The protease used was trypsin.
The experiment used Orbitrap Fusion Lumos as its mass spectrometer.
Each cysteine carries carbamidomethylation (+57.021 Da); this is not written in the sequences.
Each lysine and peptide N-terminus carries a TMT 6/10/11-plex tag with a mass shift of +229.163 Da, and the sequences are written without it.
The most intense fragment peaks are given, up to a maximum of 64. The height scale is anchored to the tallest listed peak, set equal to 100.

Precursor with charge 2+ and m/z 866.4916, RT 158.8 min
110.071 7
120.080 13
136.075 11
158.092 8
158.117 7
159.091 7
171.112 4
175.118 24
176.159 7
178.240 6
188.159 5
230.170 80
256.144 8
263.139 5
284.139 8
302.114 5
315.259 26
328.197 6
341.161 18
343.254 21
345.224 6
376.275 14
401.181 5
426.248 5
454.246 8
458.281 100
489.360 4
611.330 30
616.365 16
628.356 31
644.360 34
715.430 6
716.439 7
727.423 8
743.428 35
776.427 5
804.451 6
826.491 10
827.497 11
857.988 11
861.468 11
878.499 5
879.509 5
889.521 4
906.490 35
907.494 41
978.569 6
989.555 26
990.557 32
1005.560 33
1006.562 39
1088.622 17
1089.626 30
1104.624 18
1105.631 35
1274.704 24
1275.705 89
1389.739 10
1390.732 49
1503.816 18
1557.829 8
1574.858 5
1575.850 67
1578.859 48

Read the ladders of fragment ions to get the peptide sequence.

With m/z 866.4916 and charge 2+, the precursor has a neutral mass of 1730.969 Da.

In the y series, reading runs from the C-terminus and begins at water plus a proton (19.018):
y1 175.118: +156.100 = R
y3 345.224: +170.106 = a gap (could be A + V, or G + L/I, in either order)
y5 628.356: +283.132 = a gap (could be P + W, in either order)
y6 727.423: +99.067 = V
y7 826.491: +99.068 = V
y8 989.555: +163.064 = Y
y9 1088.622: +99.067 = V
y10 1274.704: +186.082 = W
y11 1389.739: +115.035 = D
From the last y ion up to MH+: 342.24 = L/I with the terminal +229.16

With a proton (1.007) as the starting point, the b ladder from the N-terminus reads:
b1 343.254: +342.247 = L/I with the terminal +229.16
b2 458.281: +115.027 = D
b3 644.360: +186.079 = W
b4 743.428: +99.068 = V
b5 906.490: +163.062 = Y
b6 1005.560: +99.070 = V
b7 1104.624: +99.064 = V

The steps fix LDWVYVV[283.132][170.106]R, where a mass stands for residues that they leave open. Mass does not tell L from I, so L stands for either.

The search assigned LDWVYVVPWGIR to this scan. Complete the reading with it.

PW accounts for the 283.132 gap (calc. 283.132).
GI accounts for the 170.106 gap (calc. 170.106).
Its calculated mass is 1730.971 Da, and the precursor gives 1730.969.

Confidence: 0.99
Fragment assignments: 175.12 = y1, 345.22 = y3, 628.36 = y5, 727.42 = y6, 826.49 = y7, 989.56 = y8, 1088.62 = y9, 1274.70 = y10, 1389.74 = y11, 343.25 = b1, 458.28 = b2, 644.36 = b3, 743.43 = b4, 906.49 = b5, 1005.56 = b6, 1104.62 = b7, 158.09 = y1-NH3, 328.20 = y3-NH3, 611.33 = y5-NH3, 315.26 = a1, 616.37 = a3, 715.43 = a4, 878.50 = a5, 171.11 = internal GI, 256.14 = internal PW-CO, 263.14 = internal VY, 284.14 = internal PW, 302.11 = internal DW, 341.16 = internal PWG, 401.18 = internal DWV, 454.25 = internal PWGI, 136.08 = Y immonium, 159.09 = W immonium, 230.17 = tag ion, 827.50 = y7 isotope, 879.51 = a5 isotope, 1006.56 = b6 isotope